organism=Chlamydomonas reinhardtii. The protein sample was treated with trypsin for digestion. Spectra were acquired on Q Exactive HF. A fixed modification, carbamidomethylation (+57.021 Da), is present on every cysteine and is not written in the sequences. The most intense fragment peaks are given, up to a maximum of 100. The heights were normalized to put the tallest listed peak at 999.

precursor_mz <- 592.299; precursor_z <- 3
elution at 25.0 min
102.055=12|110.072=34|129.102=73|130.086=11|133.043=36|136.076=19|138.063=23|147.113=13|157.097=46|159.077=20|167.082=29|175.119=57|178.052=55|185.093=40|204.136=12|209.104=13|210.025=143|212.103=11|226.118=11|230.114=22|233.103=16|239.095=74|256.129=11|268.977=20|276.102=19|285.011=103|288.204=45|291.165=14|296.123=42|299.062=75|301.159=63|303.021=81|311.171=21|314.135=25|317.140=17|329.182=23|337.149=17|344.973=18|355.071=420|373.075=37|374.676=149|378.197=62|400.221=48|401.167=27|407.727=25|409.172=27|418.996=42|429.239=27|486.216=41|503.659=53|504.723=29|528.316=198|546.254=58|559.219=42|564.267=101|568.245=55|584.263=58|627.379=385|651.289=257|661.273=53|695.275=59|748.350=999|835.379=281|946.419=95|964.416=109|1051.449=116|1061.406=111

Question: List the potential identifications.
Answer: VKASAAVPSESPSADSSGK (confidence 99%)

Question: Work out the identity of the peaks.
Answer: y1 at 147.113, y2 at 204.136, y3 at 291.165, y4 at 378.197, y6 at 564.267, y7 at 651.289, y8 at 748.350, y8 2+ at 374.676, y9 at 835.379, y10 at 964.416, y11 at 1051.449, b6 at 528.316, b7 at 627.379, y1-H2O at 129.102, y1-NH3 at 130.086, y6-H2O at 546.254, y7-H2O 2+ at 317.140, y10-H2O at 946.419, internal PS-CO at 157.097, internal AS at 159.077, internal PS-H2O at 167.082, internal PS at 185.093, internal ASA-H2O at 212.103, internal ASA at 230.114, internal PSA at 256.129, internal PSE-H2O at 296.123, internal PSE at 314.135, internal SAAV at 329.182, internal PSES at 401.167, imm. E at 102.055

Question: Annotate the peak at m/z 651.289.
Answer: m/z 651.289 is identified as y7, representing the last 7 residues (SADSSGK), charge 1+.